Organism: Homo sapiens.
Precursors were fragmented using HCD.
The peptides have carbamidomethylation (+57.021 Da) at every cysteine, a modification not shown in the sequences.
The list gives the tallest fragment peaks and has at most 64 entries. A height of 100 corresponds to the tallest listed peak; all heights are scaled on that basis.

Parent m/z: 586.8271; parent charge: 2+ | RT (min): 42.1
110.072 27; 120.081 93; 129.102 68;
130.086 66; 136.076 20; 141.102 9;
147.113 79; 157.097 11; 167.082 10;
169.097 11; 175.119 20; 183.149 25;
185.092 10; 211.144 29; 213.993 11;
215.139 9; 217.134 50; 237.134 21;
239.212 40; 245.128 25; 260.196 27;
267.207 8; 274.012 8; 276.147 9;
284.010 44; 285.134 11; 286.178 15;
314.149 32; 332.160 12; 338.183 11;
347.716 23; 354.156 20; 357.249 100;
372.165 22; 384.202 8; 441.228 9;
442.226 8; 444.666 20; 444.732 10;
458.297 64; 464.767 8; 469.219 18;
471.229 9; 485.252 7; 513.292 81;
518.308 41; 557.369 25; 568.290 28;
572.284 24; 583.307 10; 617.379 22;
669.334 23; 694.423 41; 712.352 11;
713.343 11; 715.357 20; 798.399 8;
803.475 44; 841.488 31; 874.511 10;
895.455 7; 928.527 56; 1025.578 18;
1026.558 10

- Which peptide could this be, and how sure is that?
  FPSFHVTPLK (very strong)

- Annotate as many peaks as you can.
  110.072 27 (H immonium); 120.081 93 (F immonium); 129.102 68 (y1-H2O);
130.086 66 (y1-NH3); 136.076 20 (unknown); 141.102 9 (unknown);
147.113 79 (y1); 157.097 11 (int(PS-CO)); 167.082 10 (int(PS-H2O));
169.097 11 (unknown); 175.119 20 (unknown); 183.149 25 (int(PL-CO));
185.092 10 (int(PS)); 211.144 29 (int(PL)); 213.993 11 (unknown);
215.139 9 (unknown); 217.134 50 (a2); 237.134 21 (int(HV));
239.212 40 (unknown); 245.128 25 (b2); 260.196 27 (y2);
267.207 8 (unknown); 274.012 8 (unknown); 276.147 9 (unknown);
284.010 44 (unknown); 285.134 11 (int(FH)); 286.178 15 (unknown);
314.149 32 (b3-H2O); 332.160 12 (b3); 338.183 11 (int(HVT));
347.716 23 (y6^2+); 354.156 20 (int(SFH-H2O)); 357.249 100 (y3);
372.165 22 (int(SFH)); 384.202 8 (int(FHV)); 441.228 9 (unknown);
442.226 8 (unknown); 444.666 20 (unknown); 444.732 10 (unknown);
458.297 64 (y4); 464.767 8 (y8^2+); 469.219 18 (int(PSFH));
471.229 9 (unknown); 485.252 7 (int(FHVT)); 513.292 81 (y9^2+);
518.308 41 (unknown); 557.369 25 (y5); 568.290 28 (int(PSFHV));
572.284 24 (unknown); 583.307 10 (unknown); 617.379 22 (unknown);
669.334 23 (int(PSFHVT)); 694.423 41 (y6); 712.352 11 (unknown);
713.343 11 (unknown); 715.357 20 (b6); 798.399 8 (b7-H2O);
803.475 44 (unknown); 841.488 31 (y7); 874.511 10 (unknown);
895.455 7 (b8-H2O); 928.527 56 (y8); 1025.578 18 (y9);
1026.558 10 (unknown)